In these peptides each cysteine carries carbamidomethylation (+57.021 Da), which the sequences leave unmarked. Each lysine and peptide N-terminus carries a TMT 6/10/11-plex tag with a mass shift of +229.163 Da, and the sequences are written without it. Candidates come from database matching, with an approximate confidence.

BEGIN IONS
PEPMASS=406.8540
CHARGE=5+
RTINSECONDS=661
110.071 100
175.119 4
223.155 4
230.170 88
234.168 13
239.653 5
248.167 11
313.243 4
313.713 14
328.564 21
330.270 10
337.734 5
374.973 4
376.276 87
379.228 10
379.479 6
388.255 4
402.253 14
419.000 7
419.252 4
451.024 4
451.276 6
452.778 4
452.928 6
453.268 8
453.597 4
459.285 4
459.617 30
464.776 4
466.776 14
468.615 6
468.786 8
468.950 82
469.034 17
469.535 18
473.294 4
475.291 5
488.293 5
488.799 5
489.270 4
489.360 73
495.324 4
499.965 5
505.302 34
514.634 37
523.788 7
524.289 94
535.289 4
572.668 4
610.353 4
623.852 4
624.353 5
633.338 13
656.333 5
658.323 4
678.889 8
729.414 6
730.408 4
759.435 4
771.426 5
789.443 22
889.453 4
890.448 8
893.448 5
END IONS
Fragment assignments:
110.071	immonium H
230.170	intact tag
313.713	y3^2
328.564	y4^3
337.734	b2^2
376.276	y1
402.253	b3^2
466.776	b4^2
468.950	b6^3
473.294	internal DK
489.360	y2
495.324	internal KH
514.634	b7^3
524.289	b5^2
610.353	internal DKH
Sequence: SKEEDKHLK
Conf.: firm, 99%
Alternatives: none in contention
Mods: only the fixed ones; Formula: C79[13C]16H160N18[15N]4O25; Theoretical neutral mass: 2029.2343 Da; Precursor mass error: -0.3 ppm; Matched intensity: 63%; Bond coverage: 7 of 8; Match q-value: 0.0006; Stretches of unproven order: S1-K2

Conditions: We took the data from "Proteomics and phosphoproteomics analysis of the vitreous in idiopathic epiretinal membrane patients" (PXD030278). The origin of the sample is Homo sapiens. Recorded for this sample: material: vitreous humor. Digest: trypsin. Instrument used: Orbitrap Exploris 480. Fragmentation used: HCD.